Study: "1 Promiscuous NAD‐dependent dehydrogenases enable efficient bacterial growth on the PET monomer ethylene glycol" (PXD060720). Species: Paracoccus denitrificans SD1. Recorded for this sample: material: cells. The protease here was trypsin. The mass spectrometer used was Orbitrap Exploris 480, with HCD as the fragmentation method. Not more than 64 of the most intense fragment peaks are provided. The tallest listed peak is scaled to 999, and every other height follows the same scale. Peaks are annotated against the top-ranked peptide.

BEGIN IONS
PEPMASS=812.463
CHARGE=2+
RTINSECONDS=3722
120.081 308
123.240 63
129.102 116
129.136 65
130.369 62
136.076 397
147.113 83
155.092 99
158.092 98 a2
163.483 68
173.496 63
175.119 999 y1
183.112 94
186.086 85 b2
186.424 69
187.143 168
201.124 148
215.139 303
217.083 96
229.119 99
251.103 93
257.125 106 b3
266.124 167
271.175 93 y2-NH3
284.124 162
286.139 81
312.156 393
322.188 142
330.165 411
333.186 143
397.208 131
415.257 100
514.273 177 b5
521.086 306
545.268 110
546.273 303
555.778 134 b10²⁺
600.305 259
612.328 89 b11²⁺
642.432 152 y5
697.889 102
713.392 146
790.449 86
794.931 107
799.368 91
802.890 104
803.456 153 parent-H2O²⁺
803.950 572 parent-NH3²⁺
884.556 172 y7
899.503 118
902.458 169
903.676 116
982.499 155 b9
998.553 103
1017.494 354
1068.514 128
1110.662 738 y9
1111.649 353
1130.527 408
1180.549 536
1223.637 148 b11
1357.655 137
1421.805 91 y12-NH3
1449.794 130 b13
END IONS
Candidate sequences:
  ANATRPEIEQILIR, probability 99%
Modifications: none
Formula: C70H122N22O22
Calculated monoisotopic mass: 1622.9104 Da
Matched intensity: 33%
Bond coverage: 8 of 13
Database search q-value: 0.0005
Source protein: Glutamate synthase [NADPH] large chain (Pden_0488, A1AZA6)
Protein's organism: Paracoccus denitrificans
Order not fixed by the main ion series: A1-N2, T4-R5, P6-E7, I8-E9